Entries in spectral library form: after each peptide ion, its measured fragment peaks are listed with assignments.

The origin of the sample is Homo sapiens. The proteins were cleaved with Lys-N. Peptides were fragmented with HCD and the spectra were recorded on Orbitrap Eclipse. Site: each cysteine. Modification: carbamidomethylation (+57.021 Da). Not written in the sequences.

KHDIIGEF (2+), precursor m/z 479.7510
120.080 89 imm F
129.101 9
130.050 3
131.049 2
136.075 3
141.065 6
159.076 14 internal GE-CO
166.086 100 y1
170.044 2
171.113 4 internal IG
187.071 26 internal GE
197.164 3
199.180 2
229.036 4
229.117 3 internal DI
231.120 12
253.092 8 internal HD
266.160 13 b2
277.117 33 y2-H2O
281.088 3
289.649 3
290.184 8
300.154 3 internal IGE
317.112 2
318.159 3
318.695 4
323.183 3
334.139 8 y3-H2O
340.671 2
348.166 4
352.151 2 y3
363.175 6 b3-H2O
366.176 11 internal HDI
376.161 2
379.245 3
381.186 12 b3
383.217 5
394.171 7
397.212 5 b7++
449.249 4
452.227 3
466.277 9 a4
476.261 4 b4-H2O
494.270 24 b4
536.280 3
551.290 11
565.312 3
567.246 5
578.296 5
579.366 11
580.359 3
589.341 3 b5-H2O
607.354 20 b5
636.379 4 a6
646.364 3 b6-H2O
652.338 4
662.327 4
664.378 17 b6
665.350 6
680.335 20
691.374 3
765.423 11 a7
775.409 4 b7-H2O
793.417 26 b7
Probability: 99%

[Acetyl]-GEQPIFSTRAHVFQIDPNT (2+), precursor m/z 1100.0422
123.305 12
129.102 21
138.055 13
212.103 31 internal PN
229.029 65
229.081 28 b2
234.107 17 y2
246.107 17
257.914 12
276.133 20 internal FQ
313.148 19 y3-H2O
314.133 15 y3-NH3
331.160 100 y3
357.139 33 b3
359.253 12
446.189 27 y4
449.736 13
454.191 17 b4
504.251 13
633.816 45 b11++
642.845 13
683.346 20 b12++
683.849 21 b12++ isotope
756.891 29 b13++
820.893 19
821.414 45
863.438 15
934.967 39 b16++
935.467 55 b16++ isotope
1041.536 15 y18-H2O++
1058.530 20 b9
1091.542 15 precursor-NH3++
1129.556 17 b10
1303.665 16
1365.697 35 b12
1366.683 22
1485.762 16 y13
1486.793 17
1512.802 44
1513.799 48
1632.793 18 y14
1726.922 22
1842.873 17
1843.940 17
1868.910 49 b16
1869.929 83
1870.893 24
Probability: 99%